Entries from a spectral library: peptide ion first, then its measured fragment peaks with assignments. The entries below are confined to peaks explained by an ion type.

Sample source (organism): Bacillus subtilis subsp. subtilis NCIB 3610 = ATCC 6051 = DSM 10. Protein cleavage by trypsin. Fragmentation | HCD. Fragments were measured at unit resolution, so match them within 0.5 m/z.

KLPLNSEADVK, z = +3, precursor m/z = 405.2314
224.16: 269 = b2-H2O,
228.12: 252 = y2-H2O,
242.12: 313 = b2,
246.16: 1000 = y2,
322.22: 250 = b3-NH3,
339.22: 345 = b3,
361.09: 350 = y3,
432.24: 794 = y4,
433.26: 155 = y4 M+1,
452.37: 333 = b4,
561.19: 206 = y5,
648.17: 321 = y6
Confidence: 99%

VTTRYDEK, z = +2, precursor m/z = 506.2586
201.04: 85 = b2,
258.17: 551 = y2-H2O,
276.11: 779 = y2,
391.18: 43 = y3,
456.88: 138 = y7++,
458.15: 44 = b4,
497.47: 144 = parent-H2O++,
536.17: 30 = y4-H2O,
718.21: 36 = b6-H2O,
736.23: 1000 = b6,
737.34: 333 = b6 M+1,
793.32: 49 = y6-H2O,
811.27: 156 = y6,
812.28: 45 = y6 M+1,
837.28: 55 = a7,
865.36: 221 = b7,
866.41: 67 = b7 M+1,
894.41: 57 = y7-H2O,
912.37: 198 = y7,
913.47: 83 = y7 M+1
Confidence: 99%

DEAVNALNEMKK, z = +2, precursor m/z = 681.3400
217.14: 351 = a2,
245.08: 1000 = b2,
275.17: 100 = y2,
298.16: 47 = b3-H2O,
316.10: 794 = b3,
387.15: 42 = a4,
406.20: 101 = y3,
415.12: 77 = b4,
523.87: 75 = y9++,
535.23: 71 = y4,
559.49: 109 = y10++,
600.21: 51 = b6,
649.26: 138 = y5,
650.36: 38 = y5 M+1,
672.51: 39 = parent-H2O++,
762.28: 175 = y6,
763.33: 53 = y6 M+1,
833.31: 191 = y7,
834.32: 57 = y7 M+1,
930.42: 101 = y8-NH3,
947.43: 489 = y8,
948.51: 172 = y8 M+1,
1046.49: 156 = y9,
1117.52: 97 = y10,
1118.59: 54 = y10 M+1
Confidence: 99%